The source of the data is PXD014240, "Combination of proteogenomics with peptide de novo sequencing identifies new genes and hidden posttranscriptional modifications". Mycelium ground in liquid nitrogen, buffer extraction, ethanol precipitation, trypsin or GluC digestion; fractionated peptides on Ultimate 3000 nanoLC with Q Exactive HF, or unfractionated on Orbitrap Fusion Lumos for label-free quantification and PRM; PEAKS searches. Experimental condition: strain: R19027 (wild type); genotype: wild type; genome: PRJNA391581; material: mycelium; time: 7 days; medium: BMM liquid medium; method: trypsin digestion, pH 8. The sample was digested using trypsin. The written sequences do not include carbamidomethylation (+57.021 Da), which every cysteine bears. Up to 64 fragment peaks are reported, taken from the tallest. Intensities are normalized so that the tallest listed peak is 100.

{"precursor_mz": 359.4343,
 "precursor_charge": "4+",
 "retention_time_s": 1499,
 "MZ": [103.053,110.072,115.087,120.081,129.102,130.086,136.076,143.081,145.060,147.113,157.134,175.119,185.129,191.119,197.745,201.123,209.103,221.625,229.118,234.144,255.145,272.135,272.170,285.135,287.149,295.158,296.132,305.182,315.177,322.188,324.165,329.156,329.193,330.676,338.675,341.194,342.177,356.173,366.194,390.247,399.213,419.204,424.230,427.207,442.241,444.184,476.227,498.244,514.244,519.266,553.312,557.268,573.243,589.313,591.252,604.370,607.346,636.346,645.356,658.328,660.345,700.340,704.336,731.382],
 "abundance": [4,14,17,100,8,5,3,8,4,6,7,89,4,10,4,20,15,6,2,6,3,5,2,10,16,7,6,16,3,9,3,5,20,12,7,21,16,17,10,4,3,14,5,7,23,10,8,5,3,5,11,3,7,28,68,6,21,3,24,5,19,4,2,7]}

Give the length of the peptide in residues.
13 residues long.

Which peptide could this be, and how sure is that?
#1 FRN[Deamidated]GDLAAFHASK (98%)

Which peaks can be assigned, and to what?
  110.072 immonium H
  115.087 int AA-CO
  120.081 immonium F
  129.102 y1-H2O
  130.086 y1-NH3
  143.081 int AA
  147.113 y1
  157.134 int LA-CO
  185.129 int LA
  201.123 int DL-CO
  209.103 int HA
  221.625 y4^2+
  229.118 int DL
  234.144 y2
  272.135 int RN[Deamidated]
  285.135 int FH
  287.149 b2-NH3
  295.158 y5^2+
  296.132 b5^2+
  305.182 y3
  329.156 int RN[Deamidated]G
  330.676 y6^2+
  356.173 int AFH
  366.194 y7^2+
  419.204 b3
  424.230 y4-H2O
  427.207 int AAFH
  442.241 y4
  444.184 int RN[Deamidated]GD
  476.227 b4
  557.268 b10-NH3^2+
  573.243 b5-H2O
  589.313 y5
  591.252 b5
  660.345 y6
  704.336 b6
  731.382 y7

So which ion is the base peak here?
Peak m/z 120.081 -> immonium F: the immonium ion of phenylalanine.

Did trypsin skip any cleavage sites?
The enzyme failed to cut after R2, giving a count of 1.

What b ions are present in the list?
b3, b4, b5 and b6.

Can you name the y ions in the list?
y1, y2, y3, y4, y5, y6 and y7.